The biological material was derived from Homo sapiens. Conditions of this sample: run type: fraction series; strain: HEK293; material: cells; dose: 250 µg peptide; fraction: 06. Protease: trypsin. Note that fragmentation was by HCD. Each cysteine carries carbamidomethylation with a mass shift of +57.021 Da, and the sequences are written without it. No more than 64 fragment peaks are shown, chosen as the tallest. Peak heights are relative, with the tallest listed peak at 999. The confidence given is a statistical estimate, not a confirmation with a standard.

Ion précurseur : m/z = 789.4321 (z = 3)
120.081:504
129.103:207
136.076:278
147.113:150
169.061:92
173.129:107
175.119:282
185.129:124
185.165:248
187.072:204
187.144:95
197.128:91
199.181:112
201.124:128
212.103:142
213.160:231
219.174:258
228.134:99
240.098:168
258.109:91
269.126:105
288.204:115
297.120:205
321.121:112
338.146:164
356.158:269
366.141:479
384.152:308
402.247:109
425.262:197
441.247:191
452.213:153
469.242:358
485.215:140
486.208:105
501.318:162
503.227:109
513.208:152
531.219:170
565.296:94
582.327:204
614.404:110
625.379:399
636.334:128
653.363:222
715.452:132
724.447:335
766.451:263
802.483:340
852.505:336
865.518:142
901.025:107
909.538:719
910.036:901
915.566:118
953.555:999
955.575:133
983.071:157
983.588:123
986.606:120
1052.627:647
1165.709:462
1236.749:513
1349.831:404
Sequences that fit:
- EGAGSFPGSNILALVTQVSLHLR, probability 0.99
Mods: none
Chemical formula: C105H172N30O32
Calculated mass: 2365.2754 Da
Precursor mass error: -0.4 ppm
Bond coverage: 15 of 22
Protein: Hexosaminidase D (HEXD, Q8WVB3)
Organism: Homo sapiens
Observed mass: 2365.274 Da
Residues the ladder does not order: E1-G2, G4-S5, P7-I11, S19-L20
Ions assigned:
* 953.56 = y8
* 910.04 = y17 2+ 13C
* 909.54 = y17 2+
* 1052.63 = y9
* 1236.75 = y11
* 120.08 = imm(F)
* 1165.71 = y10
* 1349.83 = y12
* 625.38 = y5
* 469.24 = PGSNI internal
* 852.51 = y7
* 724.45 = y6
* 384.15 = b5-H2O
* 175.12 = y1
* 356.16 = PGSN internal
* 185.17 = LV-CO internal
* 213.16 = LV internal
* 297.12 = b4-H2O
* 582.33 = PGSNIL internal
* 187.07 = b2
* 425.26 = y3
* 531.22 = b6-H2O
* 240.10 = b3-H2O
* 983.07 = y18 2+
* 201.12 = VT internal
* 185.13 = LA internal
* 288.20 = y2
* 901.03 = y17-NH3 2+
* 173.13 = VT-CO internal
* 228.13 = NI internal
* 169.06 = b2-H2O
* 258.11 = b3